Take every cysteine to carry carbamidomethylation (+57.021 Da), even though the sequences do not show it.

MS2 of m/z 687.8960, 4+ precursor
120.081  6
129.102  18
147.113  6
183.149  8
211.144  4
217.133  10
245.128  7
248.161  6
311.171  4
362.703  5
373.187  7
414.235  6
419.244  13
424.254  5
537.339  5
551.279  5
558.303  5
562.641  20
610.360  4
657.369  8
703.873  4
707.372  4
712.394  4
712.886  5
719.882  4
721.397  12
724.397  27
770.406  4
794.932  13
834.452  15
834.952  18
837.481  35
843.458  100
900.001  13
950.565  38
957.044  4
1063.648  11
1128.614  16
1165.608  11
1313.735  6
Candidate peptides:
1. KVGEPVNLLIPFQGKPRPQVTW[Oxidation]TK: 70%
Measured neutral mass: 2747.555 Da
Fragment annotation:
120.081 imm F
129.102 y1-H2O
147.113 y1
211.144 b2-NH3
217.133 int(PF-CO)
245.128 int(PF)
248.161 y2
311.171 int(PVN)
362.703 b7^2
373.187 int(PFQ)
414.235 b4
419.244 b8^2
424.254 int(PVNL)
537.339 int(PVNLL)
551.279 y4
558.303 int(PFQGK)
562.641 y14^3
610.360 b6
657.369 y11^2
707.372 b7-NH3
712.394 y12-H2O^2
712.886 y12-NH3^2
721.397 y12^2
724.397 b7
794.932 y13^2
834.452 y14-H2O^2
834.952 y14-NH3^2
837.481 b8
843.458 y14^2
900.001 y15^2
950.565 b9
1063.648 b10
1128.614 y9
1313.735 y11

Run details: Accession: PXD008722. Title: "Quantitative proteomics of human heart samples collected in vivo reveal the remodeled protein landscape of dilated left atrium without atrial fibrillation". Taxon: Homo sapiens. Experimental condition: material: right atrium biopsy; clinical group: mitral valve regurgitation; fraction: 7. Protease for the digest: trypsin. Acquired on Q Exactive with HCD.